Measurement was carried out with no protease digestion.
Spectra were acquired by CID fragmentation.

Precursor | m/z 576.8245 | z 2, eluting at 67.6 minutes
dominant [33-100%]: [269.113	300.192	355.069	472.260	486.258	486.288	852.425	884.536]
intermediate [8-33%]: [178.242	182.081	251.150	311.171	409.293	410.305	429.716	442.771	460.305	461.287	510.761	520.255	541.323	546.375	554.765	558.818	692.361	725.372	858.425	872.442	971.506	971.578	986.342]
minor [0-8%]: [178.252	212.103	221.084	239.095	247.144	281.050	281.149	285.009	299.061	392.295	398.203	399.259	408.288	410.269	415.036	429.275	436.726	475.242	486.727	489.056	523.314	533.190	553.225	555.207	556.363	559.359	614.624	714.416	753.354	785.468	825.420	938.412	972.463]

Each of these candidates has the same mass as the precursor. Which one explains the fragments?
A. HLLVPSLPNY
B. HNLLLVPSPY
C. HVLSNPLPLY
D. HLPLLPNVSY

Final answer: D, HLPLLPNVSY.

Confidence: firm, 99%
Interpreted peaks: 182.081 y1, 269.113 y2, 692.361 y6, 251.150 b2, 461.287 b4, 785.468 b7, 884.536 b8, 442.771 b8 2+, 486.288 b9 2+, 556.363 b5-H2O, 311.171 PNV internal, 398.203 PNVS internal